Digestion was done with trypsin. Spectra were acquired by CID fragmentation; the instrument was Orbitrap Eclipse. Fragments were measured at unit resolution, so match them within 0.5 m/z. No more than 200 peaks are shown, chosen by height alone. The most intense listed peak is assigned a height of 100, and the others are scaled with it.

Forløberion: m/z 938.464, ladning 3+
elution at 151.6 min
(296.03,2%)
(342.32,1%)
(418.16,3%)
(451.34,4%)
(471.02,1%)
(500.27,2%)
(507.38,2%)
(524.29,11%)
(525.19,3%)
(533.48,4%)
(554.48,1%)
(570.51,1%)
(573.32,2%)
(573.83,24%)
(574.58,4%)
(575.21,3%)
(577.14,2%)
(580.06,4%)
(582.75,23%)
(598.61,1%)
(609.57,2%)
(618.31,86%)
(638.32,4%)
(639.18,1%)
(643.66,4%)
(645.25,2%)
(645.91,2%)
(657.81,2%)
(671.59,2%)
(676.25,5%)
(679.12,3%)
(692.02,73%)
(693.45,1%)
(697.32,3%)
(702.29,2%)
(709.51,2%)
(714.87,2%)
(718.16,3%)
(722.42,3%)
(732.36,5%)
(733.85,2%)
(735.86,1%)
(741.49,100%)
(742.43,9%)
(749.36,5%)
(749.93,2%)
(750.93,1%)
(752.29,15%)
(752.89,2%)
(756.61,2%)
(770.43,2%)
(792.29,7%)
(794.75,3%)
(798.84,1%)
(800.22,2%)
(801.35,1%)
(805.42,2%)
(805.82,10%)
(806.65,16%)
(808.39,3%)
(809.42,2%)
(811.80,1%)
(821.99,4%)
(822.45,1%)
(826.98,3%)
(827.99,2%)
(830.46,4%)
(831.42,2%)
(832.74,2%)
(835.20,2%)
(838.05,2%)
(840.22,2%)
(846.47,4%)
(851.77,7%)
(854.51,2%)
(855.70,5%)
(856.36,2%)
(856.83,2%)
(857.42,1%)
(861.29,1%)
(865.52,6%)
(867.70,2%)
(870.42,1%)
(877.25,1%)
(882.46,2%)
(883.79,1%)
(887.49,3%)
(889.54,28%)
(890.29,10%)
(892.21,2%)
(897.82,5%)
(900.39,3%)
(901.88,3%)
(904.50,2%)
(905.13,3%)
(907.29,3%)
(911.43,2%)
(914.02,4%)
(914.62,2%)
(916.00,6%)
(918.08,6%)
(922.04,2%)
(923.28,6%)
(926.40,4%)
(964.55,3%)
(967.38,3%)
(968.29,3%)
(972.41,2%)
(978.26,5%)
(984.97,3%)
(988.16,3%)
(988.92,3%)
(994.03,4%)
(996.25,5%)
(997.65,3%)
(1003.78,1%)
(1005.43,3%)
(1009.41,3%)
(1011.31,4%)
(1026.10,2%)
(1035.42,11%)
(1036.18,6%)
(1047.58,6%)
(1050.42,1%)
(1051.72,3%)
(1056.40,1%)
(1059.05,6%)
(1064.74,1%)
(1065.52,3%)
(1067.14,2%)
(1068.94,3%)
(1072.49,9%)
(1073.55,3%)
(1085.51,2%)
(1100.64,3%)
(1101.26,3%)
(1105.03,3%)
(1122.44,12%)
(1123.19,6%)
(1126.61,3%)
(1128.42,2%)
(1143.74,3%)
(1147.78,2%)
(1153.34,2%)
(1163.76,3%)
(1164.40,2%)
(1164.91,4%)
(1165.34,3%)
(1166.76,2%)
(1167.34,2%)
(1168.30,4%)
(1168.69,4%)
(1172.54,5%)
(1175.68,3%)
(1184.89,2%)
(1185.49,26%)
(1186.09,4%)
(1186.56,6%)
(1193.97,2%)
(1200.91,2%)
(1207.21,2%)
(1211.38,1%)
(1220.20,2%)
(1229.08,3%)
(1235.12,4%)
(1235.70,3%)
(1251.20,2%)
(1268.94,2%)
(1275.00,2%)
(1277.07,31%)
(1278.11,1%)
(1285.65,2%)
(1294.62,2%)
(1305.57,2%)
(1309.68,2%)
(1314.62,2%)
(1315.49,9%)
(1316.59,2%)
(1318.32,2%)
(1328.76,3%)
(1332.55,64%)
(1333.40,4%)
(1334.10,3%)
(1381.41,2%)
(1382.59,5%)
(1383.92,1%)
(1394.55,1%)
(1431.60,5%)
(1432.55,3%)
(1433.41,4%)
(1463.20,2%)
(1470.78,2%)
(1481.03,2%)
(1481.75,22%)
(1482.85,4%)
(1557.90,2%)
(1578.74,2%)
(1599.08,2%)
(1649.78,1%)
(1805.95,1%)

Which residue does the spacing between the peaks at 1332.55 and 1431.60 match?
The gap amounts to 99.05; the matching residue is valine (V) at residue mass 99.07.

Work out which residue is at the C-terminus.
Glutamate, E.

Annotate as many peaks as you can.
582.75 -> b8++; 618.31 -> b9++ or y11++; 638.32 -> b3; 639.18 -> b3 isotope; 692.02 -> b10++; 741.49 -> b11++; 752.29 -> b4; 792.29 -> y7; 964.55 -> b6; 1035.42 -> y9; 1065.52 -> b7; 1122.44 -> y10; 1235.70 -> b9; 1277.07 -> b21++; 1315.49 -> y12-NH3; 1316.59 -> y12-NH3 isotope; 1332.55 -> y12; 1333.40 -> y12 isotope; 1431.60 -> y13; 1432.55 -> y13 isotope; 1481.75 -> b11; 1482.85 -> b11 isotope

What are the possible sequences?
[TMTpro]-IGYNPDTVAFVPISGWNGDNMLE (prob. 99%)

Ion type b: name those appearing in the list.
b3, b4, b6, b7, b8, b9, b10, b11 and b21.